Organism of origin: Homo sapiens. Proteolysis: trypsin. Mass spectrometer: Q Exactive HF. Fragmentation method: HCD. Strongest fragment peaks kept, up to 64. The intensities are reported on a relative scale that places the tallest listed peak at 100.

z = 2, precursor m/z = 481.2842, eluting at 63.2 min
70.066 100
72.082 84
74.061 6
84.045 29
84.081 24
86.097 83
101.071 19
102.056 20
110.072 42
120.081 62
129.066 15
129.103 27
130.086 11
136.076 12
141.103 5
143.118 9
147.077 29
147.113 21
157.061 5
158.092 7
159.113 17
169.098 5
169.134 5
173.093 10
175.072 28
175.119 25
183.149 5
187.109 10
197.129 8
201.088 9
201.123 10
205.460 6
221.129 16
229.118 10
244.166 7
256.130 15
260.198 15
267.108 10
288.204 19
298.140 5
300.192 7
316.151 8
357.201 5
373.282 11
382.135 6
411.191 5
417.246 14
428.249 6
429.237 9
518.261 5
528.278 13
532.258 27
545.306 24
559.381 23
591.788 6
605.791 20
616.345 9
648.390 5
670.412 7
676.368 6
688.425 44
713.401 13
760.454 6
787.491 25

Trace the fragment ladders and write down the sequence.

Given a precursor m/z of 481.2842 and a charge of 2+, the neutral mass equals 960.554 Da.

y series, reading in from the C-terminus, initial value water plus a proton (19.018):
y1 147.113: +128.095 = K
y2 260.198: +113.085 = L/I
y3 373.282: +113.084 = L/I
y(n) 559.381: +186.099 = perhaps W, or S + V (order unknown)
y(n) 688.425: +129.044 = E
y(n) 787.491: +99.066 = V
MH+ minus the last y ion: 174.07 = possibly S + S

So far the sequence reads [174.07]VE[186.099]LLK, with masses in place of the unread parts. L is written for L/I.

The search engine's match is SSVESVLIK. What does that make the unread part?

174.07 Da is SS, whose residues add up to 174.064.
186.099 Da is SV, whose residues add up to 186.100.
Total: 960.549 Da calculated, 960.554 Da from the precursor.

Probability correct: 99%
Peak labels:
imm. V 72.082
imm. E-H2O 84.045
imm. K-NH3 84.081
imm. L/I 86.097
imm. E 102.056
y1-H2O 129.103
y1-NH3 130.086
a2 147.077
y1 147.113
b2-H2O 157.061
b2 175.072
b3-H2O 256.130
y2 260.198
int SVE-H2O 298.140
int SVL 300.192
int SVE 316.151
y3 373.282
int ESVL 429.237
y5 559.381
y6-H2O 670.412
y6 688.425
y7 787.491